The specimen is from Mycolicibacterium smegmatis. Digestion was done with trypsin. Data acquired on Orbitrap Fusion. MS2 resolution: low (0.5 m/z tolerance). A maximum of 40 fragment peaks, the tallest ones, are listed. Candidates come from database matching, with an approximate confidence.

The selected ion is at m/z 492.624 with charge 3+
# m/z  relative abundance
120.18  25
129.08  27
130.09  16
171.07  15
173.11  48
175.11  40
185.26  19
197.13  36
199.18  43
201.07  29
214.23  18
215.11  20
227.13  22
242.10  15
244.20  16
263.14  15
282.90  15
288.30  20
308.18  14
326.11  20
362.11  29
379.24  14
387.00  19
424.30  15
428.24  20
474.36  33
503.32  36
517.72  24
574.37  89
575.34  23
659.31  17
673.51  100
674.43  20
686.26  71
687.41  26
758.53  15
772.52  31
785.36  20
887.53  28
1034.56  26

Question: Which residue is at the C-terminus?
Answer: It is arginine (R).

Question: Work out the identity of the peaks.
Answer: 175.11 y1 +R, 503.32 y4 +SLK, 574.37 y5 +A, 673.51 y6 +V, 772.52 y7 +V, 387.00 y7^2, 887.53 y8 +D, 1034.56 y9 +F, 517.72 y9^2, 242.10 b2 +QL, 326.11 b3-NH3, 424.30 b4-H2O, 214.23 a2, 120.18 immonium F, 575.34 y5+i

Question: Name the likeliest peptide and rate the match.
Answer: QLTVFDVVASLKR
Assignment confidence: secure, 99%

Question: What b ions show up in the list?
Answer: b2.

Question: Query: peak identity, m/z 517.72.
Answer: At m/z 517.72 the ion is y9^2, which denotes the last 9 residues (FDVVASLKR), charge 2+.